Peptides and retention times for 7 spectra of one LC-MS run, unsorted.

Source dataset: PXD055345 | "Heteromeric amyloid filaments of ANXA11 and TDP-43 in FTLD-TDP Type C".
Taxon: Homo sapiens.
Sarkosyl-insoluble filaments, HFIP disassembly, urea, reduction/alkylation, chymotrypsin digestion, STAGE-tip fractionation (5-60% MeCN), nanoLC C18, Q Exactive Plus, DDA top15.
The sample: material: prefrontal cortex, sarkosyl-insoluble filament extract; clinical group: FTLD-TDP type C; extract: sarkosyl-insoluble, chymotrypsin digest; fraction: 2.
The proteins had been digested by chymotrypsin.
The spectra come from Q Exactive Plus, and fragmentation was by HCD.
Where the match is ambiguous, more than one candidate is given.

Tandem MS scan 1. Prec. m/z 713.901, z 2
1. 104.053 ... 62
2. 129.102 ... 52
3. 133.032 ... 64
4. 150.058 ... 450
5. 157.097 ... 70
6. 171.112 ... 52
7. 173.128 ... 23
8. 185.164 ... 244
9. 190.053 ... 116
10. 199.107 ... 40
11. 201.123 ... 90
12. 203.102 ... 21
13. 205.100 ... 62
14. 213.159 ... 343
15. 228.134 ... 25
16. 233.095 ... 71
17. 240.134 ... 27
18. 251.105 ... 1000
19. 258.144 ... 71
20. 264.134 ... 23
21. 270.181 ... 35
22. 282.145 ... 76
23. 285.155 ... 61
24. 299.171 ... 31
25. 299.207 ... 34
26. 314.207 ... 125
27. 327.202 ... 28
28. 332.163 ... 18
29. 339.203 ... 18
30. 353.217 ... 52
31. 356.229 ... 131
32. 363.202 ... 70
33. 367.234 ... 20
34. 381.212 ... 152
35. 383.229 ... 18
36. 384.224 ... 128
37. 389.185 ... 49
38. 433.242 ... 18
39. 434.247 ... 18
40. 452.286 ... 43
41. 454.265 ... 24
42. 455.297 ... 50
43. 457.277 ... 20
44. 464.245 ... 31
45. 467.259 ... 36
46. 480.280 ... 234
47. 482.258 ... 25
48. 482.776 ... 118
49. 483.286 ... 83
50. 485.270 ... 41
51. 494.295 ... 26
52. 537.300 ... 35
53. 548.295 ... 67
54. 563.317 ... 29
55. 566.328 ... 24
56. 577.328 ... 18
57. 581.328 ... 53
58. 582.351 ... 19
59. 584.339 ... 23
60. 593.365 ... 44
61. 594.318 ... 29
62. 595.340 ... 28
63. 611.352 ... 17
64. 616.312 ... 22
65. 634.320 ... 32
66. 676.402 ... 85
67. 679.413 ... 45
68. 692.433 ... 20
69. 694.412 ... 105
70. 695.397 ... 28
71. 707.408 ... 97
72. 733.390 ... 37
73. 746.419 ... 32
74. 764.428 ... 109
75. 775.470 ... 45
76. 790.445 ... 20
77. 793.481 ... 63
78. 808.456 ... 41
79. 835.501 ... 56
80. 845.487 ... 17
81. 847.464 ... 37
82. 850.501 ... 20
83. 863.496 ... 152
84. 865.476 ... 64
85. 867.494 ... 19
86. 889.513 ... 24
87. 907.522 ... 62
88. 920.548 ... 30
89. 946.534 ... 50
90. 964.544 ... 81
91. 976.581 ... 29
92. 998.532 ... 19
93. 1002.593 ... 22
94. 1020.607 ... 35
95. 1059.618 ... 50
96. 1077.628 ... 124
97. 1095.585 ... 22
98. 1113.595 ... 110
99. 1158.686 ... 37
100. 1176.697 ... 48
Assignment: LVTPPSVVGGLGVTM
Assignment confidence: almost certain, 99%
Ion assignments: 104.053 -> imm. M; 129.102 -> int VG-CO; 150.058 -> y1; 157.097 -> int VG; 171.112 -> int GL; 173.128 -> int VT-CO; 185.164 -> a2; 199.107 -> int TP; 201.123 -> int VT; 213.159 -> b2; 228.134 -> int GGL; 233.095 -> y2-H2O; 240.134 -> int GVT-H2O; 251.105 -> y2; 258.144 -> int GVT; 264.134 -> int PPS-H2O; 270.181 -> int LGV; 282.145 -> int PPS; 285.155 -> int GGLG; 314.207 -> b3; 327.202 -> int VGGL; 332.163 -> y3-H2O; 381.212 -> int PPSV; 383.229 -> int PSVV; 389.185 -> y4-H2O; 480.280 -> int PPSVV; 537.300 -> int PPSVVG; 577.328 -> b6-H2O; 595.340 -> b6; 616.312 -> y7-H2O; 634.320 -> y7; 676.402 -> b7-H2O; 694.412 -> b7; 733.390 -> y8; 775.470 -> b8-H2O; 793.481 -> b8; 850.501 -> b9; 889.513 -> b10-H2O; 907.522 -> b10; 998.532 -> y11-H2O; 1002.593 -> b11-H2O; 1020.607 -> b11; 1059.618 -> b12-H2O; 1077.628 -> b12; 1095.585 -> y12-H2O; 1113.595 -> y12; 1158.686 -> b13-H2O; 1176.697 -> b13
RT (min): 97.3

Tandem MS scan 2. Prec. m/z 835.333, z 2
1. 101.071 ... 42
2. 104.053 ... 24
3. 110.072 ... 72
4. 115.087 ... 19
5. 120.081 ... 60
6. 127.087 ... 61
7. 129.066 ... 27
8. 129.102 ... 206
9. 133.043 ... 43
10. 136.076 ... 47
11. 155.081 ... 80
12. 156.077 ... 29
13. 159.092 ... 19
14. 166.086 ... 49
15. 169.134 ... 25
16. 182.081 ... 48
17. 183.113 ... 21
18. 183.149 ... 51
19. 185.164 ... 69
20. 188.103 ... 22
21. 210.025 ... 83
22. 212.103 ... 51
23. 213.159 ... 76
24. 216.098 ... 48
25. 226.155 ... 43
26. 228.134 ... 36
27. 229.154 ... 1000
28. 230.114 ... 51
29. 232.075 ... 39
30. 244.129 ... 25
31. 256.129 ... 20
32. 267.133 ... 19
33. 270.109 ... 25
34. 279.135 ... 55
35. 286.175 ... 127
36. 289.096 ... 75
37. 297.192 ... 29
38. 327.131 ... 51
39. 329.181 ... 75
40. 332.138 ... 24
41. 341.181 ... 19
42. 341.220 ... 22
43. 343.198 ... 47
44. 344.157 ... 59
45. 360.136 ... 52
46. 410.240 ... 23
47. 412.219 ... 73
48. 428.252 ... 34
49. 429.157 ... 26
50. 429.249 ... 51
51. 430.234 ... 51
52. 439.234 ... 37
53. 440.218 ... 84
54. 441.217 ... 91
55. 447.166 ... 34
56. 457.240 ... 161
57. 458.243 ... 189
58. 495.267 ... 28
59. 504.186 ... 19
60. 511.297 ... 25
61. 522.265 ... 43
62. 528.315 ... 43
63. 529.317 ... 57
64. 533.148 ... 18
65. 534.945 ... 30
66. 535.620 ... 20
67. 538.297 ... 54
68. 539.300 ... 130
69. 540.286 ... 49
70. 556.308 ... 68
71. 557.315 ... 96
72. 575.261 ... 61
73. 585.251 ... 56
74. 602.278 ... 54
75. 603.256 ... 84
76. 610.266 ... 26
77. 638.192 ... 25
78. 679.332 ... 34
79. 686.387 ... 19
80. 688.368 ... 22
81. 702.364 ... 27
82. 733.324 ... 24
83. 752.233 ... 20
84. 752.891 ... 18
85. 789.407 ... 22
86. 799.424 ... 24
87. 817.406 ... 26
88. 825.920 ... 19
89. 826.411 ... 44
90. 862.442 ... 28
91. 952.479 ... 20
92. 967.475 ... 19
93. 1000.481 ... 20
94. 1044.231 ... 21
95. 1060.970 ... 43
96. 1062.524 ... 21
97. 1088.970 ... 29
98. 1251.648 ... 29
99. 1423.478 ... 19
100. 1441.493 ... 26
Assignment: C[Carbamidomethyl]AGASGVSSC[Carbamidomethyl]MGDSGGPL
Assignment confidence: almost certain, 99%
Ion assignments: 104.053 -> imm. M; 133.043 -> a1; 212.103 -> int GGP; 216.098 -> int GAS; 229.154 -> y2; 232.075 -> b2; 244.129 -> int SGV; 286.175 -> y3; 289.096 -> b3; 332.138 -> a4; 343.198 -> y4; 360.136 -> b4; 412.219 -> y5-H2O; 429.157 -> b5-H2O; 430.234 -> y5; 447.166 -> b5; 504.186 -> b6; 575.261 -> a7; 585.251 -> b7-H2O; 602.278 -> y7; 603.256 -> b7; 733.324 -> y8; 1441.493 -> b16
RT (min): 63.8

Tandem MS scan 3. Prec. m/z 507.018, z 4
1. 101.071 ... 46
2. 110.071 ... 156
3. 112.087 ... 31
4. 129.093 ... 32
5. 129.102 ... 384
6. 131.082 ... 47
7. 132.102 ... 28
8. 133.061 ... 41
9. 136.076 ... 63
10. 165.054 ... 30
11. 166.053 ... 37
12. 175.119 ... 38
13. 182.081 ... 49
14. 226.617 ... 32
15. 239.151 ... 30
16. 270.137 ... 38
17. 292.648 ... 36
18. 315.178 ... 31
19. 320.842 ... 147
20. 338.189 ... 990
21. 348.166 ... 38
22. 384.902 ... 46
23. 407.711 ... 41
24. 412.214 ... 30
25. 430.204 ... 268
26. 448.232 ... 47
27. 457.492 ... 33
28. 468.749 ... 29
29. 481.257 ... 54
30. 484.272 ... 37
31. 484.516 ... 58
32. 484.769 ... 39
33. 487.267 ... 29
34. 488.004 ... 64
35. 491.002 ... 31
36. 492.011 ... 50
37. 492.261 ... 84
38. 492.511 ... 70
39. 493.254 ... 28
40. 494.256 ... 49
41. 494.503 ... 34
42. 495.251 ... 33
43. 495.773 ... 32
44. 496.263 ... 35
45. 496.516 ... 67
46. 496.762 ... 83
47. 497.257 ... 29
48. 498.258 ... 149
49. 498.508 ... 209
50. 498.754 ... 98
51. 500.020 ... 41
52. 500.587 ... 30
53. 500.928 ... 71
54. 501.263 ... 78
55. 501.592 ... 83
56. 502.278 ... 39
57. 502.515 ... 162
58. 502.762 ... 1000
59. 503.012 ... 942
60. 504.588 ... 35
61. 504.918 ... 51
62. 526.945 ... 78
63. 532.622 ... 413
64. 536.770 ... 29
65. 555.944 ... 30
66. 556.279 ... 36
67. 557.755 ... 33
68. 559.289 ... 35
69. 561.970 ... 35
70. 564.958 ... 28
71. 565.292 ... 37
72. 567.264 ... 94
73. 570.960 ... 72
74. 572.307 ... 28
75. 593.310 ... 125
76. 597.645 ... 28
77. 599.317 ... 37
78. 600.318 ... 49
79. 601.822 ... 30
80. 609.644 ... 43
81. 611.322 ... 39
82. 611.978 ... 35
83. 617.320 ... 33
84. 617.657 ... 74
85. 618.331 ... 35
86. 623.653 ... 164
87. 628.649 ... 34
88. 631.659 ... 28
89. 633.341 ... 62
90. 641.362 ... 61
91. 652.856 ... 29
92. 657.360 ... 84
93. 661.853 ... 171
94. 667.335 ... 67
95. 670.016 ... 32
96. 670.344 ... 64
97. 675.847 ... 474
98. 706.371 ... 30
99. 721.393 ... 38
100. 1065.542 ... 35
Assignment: SARDHQKLEREARIC[Carbamidomethyl]R
Assignment confidence: almost certain, 99%
Ion assignments: 101.071 -> imm. Q; 110.071 -> imm. H; 112.087 -> imm. R-NH3; 131.082 -> a2; 175.119 -> y1; 315.178 -> b3; 320.842 -> y7(3+); 338.189 -> y5(2+); 348.166 -> b6(2+); 412.214 -> b7(2+); 430.204 -> b4; 448.232 -> y3; 468.749 -> b8(2+); 501.263 -> int ARIC[Carbamidomethyl]; 502.515 -> precursor-H2O(4+); 502.762 -> precursor-NH3(4+); 503.012 -> precursor-NH3(4+) M+1; 532.622 -> y12(3+); 536.770 -> y8-NH3(2+); 567.264 -> b5; 570.960 -> y13(3+); 593.310 -> y9-NH3(2+); 601.822 -> y9(2+); 611.322 -> b10(2+); 617.657 -> b15(3+); 657.360 -> y10-NH3(2+); 667.335 -> b11-NH3(2+); 675.847 -> b11(2+); 721.393 -> y11-NH3(2+); 1065.542 -> b9
RT (min): 15.1

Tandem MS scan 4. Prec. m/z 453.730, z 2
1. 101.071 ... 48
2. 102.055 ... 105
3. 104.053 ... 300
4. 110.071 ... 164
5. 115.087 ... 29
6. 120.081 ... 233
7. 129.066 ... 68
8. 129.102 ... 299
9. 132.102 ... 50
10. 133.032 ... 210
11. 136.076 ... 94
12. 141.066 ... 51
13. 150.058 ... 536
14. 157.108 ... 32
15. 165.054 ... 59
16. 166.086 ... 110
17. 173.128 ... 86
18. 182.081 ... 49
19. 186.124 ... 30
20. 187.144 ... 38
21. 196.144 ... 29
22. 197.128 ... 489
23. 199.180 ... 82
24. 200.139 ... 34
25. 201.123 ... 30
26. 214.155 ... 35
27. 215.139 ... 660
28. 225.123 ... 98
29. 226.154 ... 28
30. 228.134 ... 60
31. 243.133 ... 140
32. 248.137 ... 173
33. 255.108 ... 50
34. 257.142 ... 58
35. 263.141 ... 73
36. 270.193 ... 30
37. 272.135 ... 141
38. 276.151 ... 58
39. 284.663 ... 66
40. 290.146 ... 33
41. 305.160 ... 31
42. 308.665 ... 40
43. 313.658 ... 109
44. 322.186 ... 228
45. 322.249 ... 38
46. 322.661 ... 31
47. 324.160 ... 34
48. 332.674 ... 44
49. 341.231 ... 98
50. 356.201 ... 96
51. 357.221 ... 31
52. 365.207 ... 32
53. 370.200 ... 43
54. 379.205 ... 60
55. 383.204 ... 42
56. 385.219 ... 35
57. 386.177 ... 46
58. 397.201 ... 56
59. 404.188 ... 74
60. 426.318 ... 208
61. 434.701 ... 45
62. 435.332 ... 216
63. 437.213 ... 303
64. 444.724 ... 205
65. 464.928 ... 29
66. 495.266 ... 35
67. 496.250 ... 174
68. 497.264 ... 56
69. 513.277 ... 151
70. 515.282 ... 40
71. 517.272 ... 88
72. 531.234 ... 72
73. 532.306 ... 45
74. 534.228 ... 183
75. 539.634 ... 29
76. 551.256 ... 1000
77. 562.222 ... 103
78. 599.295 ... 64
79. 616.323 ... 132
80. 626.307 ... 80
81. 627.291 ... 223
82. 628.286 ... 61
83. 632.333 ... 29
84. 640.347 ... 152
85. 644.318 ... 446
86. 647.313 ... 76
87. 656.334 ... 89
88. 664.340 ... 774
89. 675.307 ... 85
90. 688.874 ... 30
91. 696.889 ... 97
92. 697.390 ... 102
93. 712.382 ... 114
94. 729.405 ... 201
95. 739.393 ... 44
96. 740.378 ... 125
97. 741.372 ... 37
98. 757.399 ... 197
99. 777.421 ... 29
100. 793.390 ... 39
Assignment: QIRDMLM
Assignment confidence: highly likely, 85%
Next best: something else - less likely, 15%
Ion assignments: 101.071 -> a1; 104.053 -> imm. M; 150.058 -> y1; 214.155 -> a2; 225.123 -> b2-NH3; 248.137 -> b4-H2O(2+); 257.142 -> b4(2+); 263.141 -> y2; 313.658 -> b5-H2O(2+); 322.661 -> b5(2+); 370.200 -> b6-H2O(2+); 379.205 -> b6(2+); 385.219 -> int IRD; 444.724 -> precursor-H2O(2+); 495.266 -> b4-H2O; 496.250 -> b4-NH3; 513.277 -> b4; 616.323 -> a5; 626.307 -> b5-H2O; 627.291 -> b5-NH3; 644.318 -> b5; 729.405 -> a6; 739.393 -> b6-H2O; 740.378 -> b6-NH3; 757.399 -> b6
RT (min): 63.6

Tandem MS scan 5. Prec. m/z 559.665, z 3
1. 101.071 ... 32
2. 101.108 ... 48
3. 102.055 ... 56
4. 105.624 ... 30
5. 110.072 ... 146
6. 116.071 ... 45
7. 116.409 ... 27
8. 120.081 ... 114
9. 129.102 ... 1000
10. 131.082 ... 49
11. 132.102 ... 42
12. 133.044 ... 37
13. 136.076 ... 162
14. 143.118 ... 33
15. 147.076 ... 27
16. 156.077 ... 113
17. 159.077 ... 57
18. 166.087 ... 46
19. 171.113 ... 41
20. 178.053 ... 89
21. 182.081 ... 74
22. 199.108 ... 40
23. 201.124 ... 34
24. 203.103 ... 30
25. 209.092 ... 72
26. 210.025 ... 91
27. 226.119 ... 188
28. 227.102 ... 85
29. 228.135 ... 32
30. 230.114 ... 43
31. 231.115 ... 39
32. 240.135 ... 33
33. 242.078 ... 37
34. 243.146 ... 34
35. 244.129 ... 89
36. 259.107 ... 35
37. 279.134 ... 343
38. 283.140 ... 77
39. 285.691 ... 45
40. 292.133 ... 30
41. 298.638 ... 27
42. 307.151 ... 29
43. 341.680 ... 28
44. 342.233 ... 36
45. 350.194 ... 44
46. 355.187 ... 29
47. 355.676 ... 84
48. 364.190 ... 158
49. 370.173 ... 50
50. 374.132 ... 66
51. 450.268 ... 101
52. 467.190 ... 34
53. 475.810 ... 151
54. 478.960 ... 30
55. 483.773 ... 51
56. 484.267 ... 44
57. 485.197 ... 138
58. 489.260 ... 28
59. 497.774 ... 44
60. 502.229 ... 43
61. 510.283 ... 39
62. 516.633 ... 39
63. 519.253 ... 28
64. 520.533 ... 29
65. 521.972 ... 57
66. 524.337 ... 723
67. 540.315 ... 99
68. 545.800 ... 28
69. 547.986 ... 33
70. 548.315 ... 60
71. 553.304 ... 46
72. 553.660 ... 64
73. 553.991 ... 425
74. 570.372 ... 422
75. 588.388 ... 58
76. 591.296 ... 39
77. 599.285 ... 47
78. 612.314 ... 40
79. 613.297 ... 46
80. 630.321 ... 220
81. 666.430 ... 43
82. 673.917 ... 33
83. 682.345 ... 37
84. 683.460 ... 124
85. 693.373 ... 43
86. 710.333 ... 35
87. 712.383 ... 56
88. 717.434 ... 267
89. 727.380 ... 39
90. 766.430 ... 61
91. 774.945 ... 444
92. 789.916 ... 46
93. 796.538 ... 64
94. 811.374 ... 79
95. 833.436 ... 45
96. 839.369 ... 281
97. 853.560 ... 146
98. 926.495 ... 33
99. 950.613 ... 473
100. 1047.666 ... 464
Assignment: KDSGNKPPGLLPRKGL
Assignment confidence: almost certain, 99%
Ion assignments: 101.108 -> a1; 132.102 -> y1; 166.087 -> b3(2+); 171.113 -> y2-H2O; 226.119 -> b2-H2O; 227.102 -> b2-NH3; 243.146 -> int NK; 244.129 -> b2; 285.691 -> y5(2+); 307.151 -> b6-NH3(2+); 342.233 -> y6(2+); 355.187 -> b7-H2O(2+); 355.676 -> b7-NH3(2+); 364.190 -> b7(2+); 370.173 -> b4-H2O; 374.132 -> int DSGN; 475.810 -> y9(2+); 485.197 -> b5-NH3; 489.260 -> b10-NH3(2+); 497.774 -> b10(2+); 502.229 -> b5; 524.337 -> y10(2+); 545.800 -> b11-NH3(2+); 553.660 -> precursor-H2O(3+); 553.991 -> precursor-NH3(3+); 570.372 -> y5; 588.388 -> y11(2+); 612.314 -> b6-H2O; 613.297 -> b6-NH3; 630.321 -> b6; 666.430 -> y6-NH3; 673.917 -> y13(2+); 683.460 -> y6; 717.434 -> y14(2+); 727.380 -> b7; 766.430 -> y15-NH3(2+); 774.945 -> y15(2+); 796.538 -> y7; 853.560 -> y8; 950.613 -> y9; 1047.666 -> y10
RT (min): 37.9

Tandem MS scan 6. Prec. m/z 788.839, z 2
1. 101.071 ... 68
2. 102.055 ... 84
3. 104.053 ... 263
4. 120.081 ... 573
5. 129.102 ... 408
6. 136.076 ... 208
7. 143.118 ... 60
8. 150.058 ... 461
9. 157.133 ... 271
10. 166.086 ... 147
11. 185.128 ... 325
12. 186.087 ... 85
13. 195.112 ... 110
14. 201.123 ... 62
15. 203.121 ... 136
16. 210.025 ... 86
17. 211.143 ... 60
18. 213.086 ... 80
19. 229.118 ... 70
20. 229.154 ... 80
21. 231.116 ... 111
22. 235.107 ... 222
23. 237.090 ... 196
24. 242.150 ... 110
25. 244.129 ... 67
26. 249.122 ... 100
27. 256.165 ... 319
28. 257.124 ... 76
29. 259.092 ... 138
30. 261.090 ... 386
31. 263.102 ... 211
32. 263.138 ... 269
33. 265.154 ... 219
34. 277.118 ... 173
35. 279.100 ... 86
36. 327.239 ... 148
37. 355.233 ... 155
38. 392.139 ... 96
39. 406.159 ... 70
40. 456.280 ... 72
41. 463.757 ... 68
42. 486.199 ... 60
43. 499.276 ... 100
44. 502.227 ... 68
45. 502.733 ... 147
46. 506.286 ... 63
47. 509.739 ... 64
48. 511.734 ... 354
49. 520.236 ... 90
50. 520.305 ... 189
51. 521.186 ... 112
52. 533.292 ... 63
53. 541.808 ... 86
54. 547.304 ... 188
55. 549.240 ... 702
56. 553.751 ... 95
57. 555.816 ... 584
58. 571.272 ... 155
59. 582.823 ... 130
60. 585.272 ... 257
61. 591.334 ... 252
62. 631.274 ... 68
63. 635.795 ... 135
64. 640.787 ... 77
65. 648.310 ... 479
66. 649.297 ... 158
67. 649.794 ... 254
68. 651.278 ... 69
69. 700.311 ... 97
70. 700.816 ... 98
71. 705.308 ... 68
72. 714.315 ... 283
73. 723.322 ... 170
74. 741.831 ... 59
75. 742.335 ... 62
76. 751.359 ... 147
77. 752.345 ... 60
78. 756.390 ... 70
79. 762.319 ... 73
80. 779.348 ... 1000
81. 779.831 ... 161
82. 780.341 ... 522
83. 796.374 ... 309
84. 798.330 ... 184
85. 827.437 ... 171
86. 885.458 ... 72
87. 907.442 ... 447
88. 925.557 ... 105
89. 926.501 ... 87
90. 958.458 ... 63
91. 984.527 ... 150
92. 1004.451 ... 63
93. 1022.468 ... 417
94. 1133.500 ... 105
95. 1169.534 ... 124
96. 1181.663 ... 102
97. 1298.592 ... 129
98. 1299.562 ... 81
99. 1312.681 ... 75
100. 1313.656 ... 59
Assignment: RNYDVMKDFEEM
Assignment confidence: almost certain, 99%
Ion assignments: 102.055 -> imm. E; 104.053 -> imm. M; 120.081 -> imm. F; 136.076 -> imm. Y; 150.058 -> y1; 203.121 -> int VM-CO; 231.116 -> int VM; 235.107 -> int DF-CO; 244.129 -> int KD; 249.122 -> int FE-CO; 259.092 -> int EE; 261.090 -> y2-H2O; 263.102 -> int DF; 277.118 -> int FE; 279.100 -> y2; 406.159 -> int FEE; 502.733 -> b8-H2O(2+); 511.734 -> b8(2+); 520.236 -> int KDFE; 521.186 -> int DFEE; 549.240 -> b4; 585.272 -> b9(2+); 640.787 -> b10-H2O(2+); 648.310 -> b5; 649.794 -> b10(2+); 705.308 -> b11-H2O(2+); 714.315 -> b11(2+); 751.359 -> a6; 762.319 -> b6-NH3; 779.348 -> b6; 779.831 -> precursor-H2O(2+); 798.330 -> y6; 907.442 -> b7; 1004.451 -> b8-H2O; 1022.468 -> b8; 1169.534 -> b9
RT (min): 84.5

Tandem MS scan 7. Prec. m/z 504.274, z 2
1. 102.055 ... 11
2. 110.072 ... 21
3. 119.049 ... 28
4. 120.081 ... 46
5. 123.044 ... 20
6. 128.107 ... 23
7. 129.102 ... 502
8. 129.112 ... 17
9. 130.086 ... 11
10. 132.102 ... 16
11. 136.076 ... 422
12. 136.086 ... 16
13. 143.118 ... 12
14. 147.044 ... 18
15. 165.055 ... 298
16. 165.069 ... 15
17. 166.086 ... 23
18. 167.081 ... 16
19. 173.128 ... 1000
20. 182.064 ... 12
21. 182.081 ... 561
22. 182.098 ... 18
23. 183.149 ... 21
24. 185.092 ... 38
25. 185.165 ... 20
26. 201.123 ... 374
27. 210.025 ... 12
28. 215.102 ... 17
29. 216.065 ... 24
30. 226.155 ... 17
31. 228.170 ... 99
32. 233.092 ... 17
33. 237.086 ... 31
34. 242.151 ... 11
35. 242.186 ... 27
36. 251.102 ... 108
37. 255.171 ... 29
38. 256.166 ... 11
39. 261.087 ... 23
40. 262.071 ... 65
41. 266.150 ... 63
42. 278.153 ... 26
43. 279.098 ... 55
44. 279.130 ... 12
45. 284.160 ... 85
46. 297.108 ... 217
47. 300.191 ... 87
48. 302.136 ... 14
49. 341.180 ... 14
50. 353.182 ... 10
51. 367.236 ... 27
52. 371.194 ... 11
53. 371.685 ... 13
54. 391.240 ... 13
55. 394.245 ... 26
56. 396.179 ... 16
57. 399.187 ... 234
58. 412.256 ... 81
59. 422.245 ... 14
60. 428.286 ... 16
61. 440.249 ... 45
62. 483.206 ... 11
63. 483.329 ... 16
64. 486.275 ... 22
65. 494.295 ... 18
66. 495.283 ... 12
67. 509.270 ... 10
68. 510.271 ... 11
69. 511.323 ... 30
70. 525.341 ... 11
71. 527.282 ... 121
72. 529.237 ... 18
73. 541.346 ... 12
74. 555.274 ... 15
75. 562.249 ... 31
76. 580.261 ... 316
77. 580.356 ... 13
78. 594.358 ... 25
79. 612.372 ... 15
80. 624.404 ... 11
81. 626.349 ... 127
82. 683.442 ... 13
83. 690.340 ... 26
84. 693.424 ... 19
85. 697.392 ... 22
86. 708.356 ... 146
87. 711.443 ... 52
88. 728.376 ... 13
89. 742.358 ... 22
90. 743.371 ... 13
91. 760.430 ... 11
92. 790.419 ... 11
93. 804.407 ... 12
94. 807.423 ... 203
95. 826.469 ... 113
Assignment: SLVKPSVDY
Assignment confidence: almost certain, 99%
Ion assignments: 136.076 -> imm. Y; 167.081 -> int PS-H2O; 173.128 -> a2; 182.081 -> y1; 185.092 -> int PS; 201.123 -> b2; 215.102 -> int VD; 226.155 -> int KP; 228.170 -> int VK; 266.150 -> int PSV-H2O; 279.098 -> y2-H2O; 284.160 -> int PSV; 297.108 -> y2; 300.191 -> b3; 302.136 -> int SVD; 396.179 -> y3; 399.187 -> int PSVD; 412.256 -> int VKPS; 428.286 -> b4; 483.206 -> y4; 525.341 -> b5; 562.249 -> y5-H2O; 580.261 -> y5; 594.358 -> b6-H2O; 612.372 -> b6; 683.442 -> a7; 690.340 -> y6-H2O; 693.424 -> b7-H2O; 708.356 -> y6; 711.443 -> b7; 807.423 -> y7; 826.469 -> b8
RT (min): 50.4